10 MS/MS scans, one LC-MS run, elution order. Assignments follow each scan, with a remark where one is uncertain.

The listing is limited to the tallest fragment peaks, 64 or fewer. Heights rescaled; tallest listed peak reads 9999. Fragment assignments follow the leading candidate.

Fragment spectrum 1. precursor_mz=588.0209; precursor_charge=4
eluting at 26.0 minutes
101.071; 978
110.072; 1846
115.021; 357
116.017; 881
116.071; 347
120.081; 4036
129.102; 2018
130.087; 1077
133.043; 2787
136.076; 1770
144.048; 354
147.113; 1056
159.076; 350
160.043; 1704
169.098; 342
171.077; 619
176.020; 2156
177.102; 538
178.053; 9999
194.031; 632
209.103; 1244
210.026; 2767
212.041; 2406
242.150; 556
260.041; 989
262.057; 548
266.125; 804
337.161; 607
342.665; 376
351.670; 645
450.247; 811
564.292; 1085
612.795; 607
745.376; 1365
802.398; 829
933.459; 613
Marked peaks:
  120.08 imm. F
  133.04 imm. C(cam)
  129.10 y1-H2O+
  110.07 imm. H
  745.38 y6+
  564.29 b5+
  130.09 y1-NH3+
  147.11 y1+
  101.07 a1+
  450.25 b4+
  266.13 b2+
  933.46 y8+
  612.80 y11++
  337.16 b3+
Candidate: [Carbamidomethyl]-AHAINC[Carbamidomethyl]C[Carbamidomethyl]LQSGFSTPARC[Carbamidomethyl]NK (very low, 20%) / AH[Carbamidomethyl]AINC[Carbamidomethyl]C[Carbamidomethyl]LQSGFSTPARC[Carbamidomethyl]NK (very low, 20%)
The fragments leave the site open.

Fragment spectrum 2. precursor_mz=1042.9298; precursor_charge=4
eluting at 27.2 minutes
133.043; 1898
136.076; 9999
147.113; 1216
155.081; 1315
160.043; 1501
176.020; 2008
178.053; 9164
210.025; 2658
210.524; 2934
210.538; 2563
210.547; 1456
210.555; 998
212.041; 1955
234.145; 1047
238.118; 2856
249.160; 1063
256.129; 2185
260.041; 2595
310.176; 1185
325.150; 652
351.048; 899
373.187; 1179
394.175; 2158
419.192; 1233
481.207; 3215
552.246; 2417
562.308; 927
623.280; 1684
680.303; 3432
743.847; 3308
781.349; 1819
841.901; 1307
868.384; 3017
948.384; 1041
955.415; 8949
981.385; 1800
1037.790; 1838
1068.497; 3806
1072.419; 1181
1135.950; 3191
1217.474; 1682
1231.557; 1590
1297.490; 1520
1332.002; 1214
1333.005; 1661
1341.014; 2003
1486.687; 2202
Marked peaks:
  136.08 imm. Y
  955.42 y10+
  1068.50 y11+
  680.30 y7+
  743.85 y15++
  481.21 y4+
  1135.95 b22++
  868.38 y9+
  238.12 int. PGT-H2O
  552.25 y5+
  1486.69 y15+
  256.13 int. PGT
  394.18 y3+
  1341.01 b25++
  133.04 imm. C(cam)
  781.35 y8+
  981.39 b9+
  623.28 y6+
  1217.47 b23++
  1231.56 y12+
  1297.49 b24++
  155.08 int. PG
  419.19 int. PGTY
  147.11 y1+
  1332.00 b25-H2O++
  234.15 y2+
  948.38 b19++
Candidate: TGSTRC[Carbamidomethyl]ASC[Carbamidomethyl]PAGSYAHSSGSC[Carbamidomethyl]QYC[Carbamidomethyl]SPGTYISSTGAASC[Carbamidomethyl]SK selected as M+2 (fairly high, 90%)
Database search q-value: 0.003

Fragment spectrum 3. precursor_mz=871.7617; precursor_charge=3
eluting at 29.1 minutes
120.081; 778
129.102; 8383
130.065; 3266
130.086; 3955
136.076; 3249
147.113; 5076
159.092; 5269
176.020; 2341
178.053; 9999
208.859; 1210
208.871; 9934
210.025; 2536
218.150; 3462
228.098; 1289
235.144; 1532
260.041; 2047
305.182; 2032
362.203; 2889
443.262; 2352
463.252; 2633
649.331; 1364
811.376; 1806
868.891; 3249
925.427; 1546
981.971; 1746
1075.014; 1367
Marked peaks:
  129.10 y1-H2O+
  159.09 imm. W
  147.11 y1+
  130.09 y1-NH3+
  218.15 y2+
  136.08 imm. Y
  868.89 b14++
  362.20 y4+
  463.25 y5+
  305.18 y3+
  811.38 b13++
  981.97 b16++
  925.43 b15++
  235.14 a2+
  1075.01 b17++
  649.33 y6+
Candidate: VYTQRVNSRNQC[Carbamidomethyl]DDILWTGSAK selected as M+2 (fairly high, 90%)
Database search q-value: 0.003

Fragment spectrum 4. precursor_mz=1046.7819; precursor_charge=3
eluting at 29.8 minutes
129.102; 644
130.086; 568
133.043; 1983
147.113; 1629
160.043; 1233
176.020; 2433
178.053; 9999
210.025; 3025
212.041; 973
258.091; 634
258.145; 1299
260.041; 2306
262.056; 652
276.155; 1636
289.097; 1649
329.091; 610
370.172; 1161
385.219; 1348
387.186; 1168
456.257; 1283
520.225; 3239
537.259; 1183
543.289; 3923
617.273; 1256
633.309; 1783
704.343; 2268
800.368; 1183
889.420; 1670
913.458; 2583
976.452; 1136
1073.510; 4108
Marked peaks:
  1073.51 y10+
  543.29 b5+
  520.23 y4+
  913.46 b8+
  704.34 y6+
  133.04 imm. C(cam)
  633.31 y5+
  889.42 y8+
  289.10 int. C[Carbamidomethyl]Q
  276.16 y2+
  147.11 y1+
  385.22 b3+
  258.15 y2-H2O+
  456.26 b4+
  617.27 y11++
  800.37 b7+
  537.26 y10++
  387.19 y3-H2O+
  370.17 int. PSGQ
  976.45 y9+
  129.10 y1-H2O+
  258.09 int. PC[Carbamidomethyl]
  130.09 y1-NH3+
Candidate: RVEASPC[Carbamidomethyl]IEEC[Carbamidomethyl]VEGC[Carbamidomethyl]QC[Carbamidomethyl]PSGQALDEEK selected as M+1 (high, 99%)
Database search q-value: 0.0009

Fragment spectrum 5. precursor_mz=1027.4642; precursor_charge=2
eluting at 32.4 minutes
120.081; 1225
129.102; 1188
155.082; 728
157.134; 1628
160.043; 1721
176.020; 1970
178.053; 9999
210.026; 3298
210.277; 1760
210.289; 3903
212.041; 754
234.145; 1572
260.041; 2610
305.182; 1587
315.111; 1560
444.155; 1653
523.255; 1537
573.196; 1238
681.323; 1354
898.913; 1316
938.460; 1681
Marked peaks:
  938.46 y10+
  305.18 y3+
  234.15 y2+
  523.26 y5+
  681.32 y7+
  129.10 y1-H2O+
Candidate: AGEPGC[Carbamidomethyl]EEATLGTVSASMASK selected as M+1 (fairly high, 90%)
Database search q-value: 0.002

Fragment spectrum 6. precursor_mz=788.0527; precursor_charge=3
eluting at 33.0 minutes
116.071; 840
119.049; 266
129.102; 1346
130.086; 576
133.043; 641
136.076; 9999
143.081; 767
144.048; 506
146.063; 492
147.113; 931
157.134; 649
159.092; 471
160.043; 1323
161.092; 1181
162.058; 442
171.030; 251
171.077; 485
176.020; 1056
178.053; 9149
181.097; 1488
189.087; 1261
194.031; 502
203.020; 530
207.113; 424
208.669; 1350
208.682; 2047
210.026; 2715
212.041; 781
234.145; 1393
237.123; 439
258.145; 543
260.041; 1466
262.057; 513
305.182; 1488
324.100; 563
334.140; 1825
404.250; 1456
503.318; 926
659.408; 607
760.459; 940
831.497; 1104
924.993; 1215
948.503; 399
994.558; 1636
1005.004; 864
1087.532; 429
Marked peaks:
  136.08 imm. Y
  334.14 b3-H2O+
  994.56 y10+
  305.18 y3+
  404.25 y4+
  234.15 y2+
  129.10 y1-H2O+
  189.09 b2+
  924.99 y18++
  161.09 a2+
  831.50 y9+
  760.46 y8+
  147.11 y1+
  503.32 y5+
  1005.00 y19++
  133.04 imm. C(cam)
  659.41 y7+
  130.09 y1-NH3+
  324.10 int. YC[Carbamidomethyl]
  258.15 int. TGV
  171.08 b2-H2O+
  159.09 imm. W
Candidate: STYC[Carbamidomethyl]GGAWRNNVYATGVVVASK selected as M+2 (high, 99%)
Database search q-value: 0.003

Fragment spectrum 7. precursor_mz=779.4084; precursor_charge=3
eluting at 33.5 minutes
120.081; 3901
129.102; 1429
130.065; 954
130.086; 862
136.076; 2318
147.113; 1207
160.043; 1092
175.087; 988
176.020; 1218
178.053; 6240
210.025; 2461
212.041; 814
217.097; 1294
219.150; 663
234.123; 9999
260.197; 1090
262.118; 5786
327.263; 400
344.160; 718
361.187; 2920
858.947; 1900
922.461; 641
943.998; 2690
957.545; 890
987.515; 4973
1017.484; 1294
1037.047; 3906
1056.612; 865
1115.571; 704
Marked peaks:
  234.12 a2+
  262.12 b2+
  987.52 y18++
  1037.05 y19++
  120.08 imm. F
  361.19 b3+
  944.00 y17++
  858.95 y15++
  129.10 y1-H2O+
  1017.48 y8+
  147.11 y1+
  260.20 y2+
  130.09 y1-NH3+
  344.16 b3-NH3+
Candidate: NFVSGIAVTRSGKPC[Carbamidomethyl]QGWEIK selected as M+2 (fairly high, 90%)
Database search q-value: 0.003

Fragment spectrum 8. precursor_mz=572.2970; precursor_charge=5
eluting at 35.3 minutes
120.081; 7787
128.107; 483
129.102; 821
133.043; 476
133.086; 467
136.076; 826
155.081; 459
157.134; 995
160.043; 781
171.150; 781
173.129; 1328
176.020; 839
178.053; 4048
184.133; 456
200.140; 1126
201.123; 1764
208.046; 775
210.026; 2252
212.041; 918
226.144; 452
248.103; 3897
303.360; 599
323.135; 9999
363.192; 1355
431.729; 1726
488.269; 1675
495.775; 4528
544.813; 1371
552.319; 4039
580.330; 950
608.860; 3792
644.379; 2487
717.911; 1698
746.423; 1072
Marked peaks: none
Candidate: none found

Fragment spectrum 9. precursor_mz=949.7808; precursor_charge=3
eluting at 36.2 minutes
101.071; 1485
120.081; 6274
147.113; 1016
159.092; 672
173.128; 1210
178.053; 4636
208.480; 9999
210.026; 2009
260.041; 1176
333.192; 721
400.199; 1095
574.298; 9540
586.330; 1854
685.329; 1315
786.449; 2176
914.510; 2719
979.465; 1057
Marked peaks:
  574.30 y5+
  120.08 imm. F
  914.51 b9+
  786.45 b8+
  586.33 b6+
  101.07 a2+
  685.33 y6-NH3+
  979.47 y8+
  147.11 y1+
  333.19 y2+
  159.09 imm. W
Candidate: AGTRTVSLQSDQGFN[Deamidated]GFTNYQPSGWK (fairly high, 85%)

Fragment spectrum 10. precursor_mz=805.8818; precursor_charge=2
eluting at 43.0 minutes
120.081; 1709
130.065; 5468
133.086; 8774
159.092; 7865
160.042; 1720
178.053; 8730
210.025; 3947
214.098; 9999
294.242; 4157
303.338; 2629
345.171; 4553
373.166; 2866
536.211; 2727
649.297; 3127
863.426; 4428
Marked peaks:
  159.09 imm. W
  345.17 a2+
  863.43 y7+
  649.30 y5+
  373.17 b2+
  536.21 y4+
Candidate: WWC[Carbamidomethyl]TITLLNC[Carbamidomethyl]DK selected as M+1 (fairly high, 90%)
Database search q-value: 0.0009

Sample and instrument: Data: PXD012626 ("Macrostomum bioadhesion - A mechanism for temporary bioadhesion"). Sample species: Macrostomum lignano. Peptides were produced with trypsin as the protease. Note that the data were acquired on Q Exactive with HCD fragmentation.